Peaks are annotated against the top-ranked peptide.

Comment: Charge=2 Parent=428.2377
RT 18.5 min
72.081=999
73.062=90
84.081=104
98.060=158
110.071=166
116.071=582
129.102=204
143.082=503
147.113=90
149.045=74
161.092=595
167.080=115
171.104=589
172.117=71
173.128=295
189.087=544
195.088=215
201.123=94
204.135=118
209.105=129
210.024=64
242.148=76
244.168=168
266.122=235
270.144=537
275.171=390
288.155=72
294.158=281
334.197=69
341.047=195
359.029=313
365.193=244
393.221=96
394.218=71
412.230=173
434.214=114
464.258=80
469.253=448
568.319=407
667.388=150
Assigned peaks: 72.081: V immonium, 84.081: K-NH3 immonium, 110.071: H immonium, 129.102: y1-H2O+, 147.113: y1+, 161.092: a2+, 173.128: int. TV-CO, 189.087: b2+, 195.088: int. GH, 201.123: int. TV, 204.135: y2+, 209.105: int. HA, 270.144: b3-H2O+, 275.171: y3+, 288.155: b3+, 294.158: int. VGH, 334.197: y7++, 365.193: int. VGHA, 393.221: int. VVGH, 394.218: y4-H2O+, 412.230: y4+, 469.253: y5+, 568.319: y6+, 667.388: y7+
Leading candidate: STVVGHAGK
Estimated probability: 99%
Competing matches: n/a
Modifications: none; Calculated mass: 854.4610 Da; Organism: Streptococcus pneumoniae; Precursor neutral mass: 854.461 Da; Order not fixed by the main ion series: S1-T2

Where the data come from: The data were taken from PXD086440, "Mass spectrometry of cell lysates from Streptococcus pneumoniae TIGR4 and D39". Organisms in this study: Streptococcus pneumoniae TIGR4 and Streptococcus pneumoniae D39. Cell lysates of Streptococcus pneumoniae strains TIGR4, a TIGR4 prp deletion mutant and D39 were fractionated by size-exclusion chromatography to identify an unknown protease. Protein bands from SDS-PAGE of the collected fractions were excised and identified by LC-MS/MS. Sample details: strain: D39; genotype: wild type; material: cell lysate; extract: size-exclusion fractions 4-5, >10 kDa, SDS-PAGE band. Peptides were produced with trypsin as the protease. The instrument in this experiment was Q Exactive HF.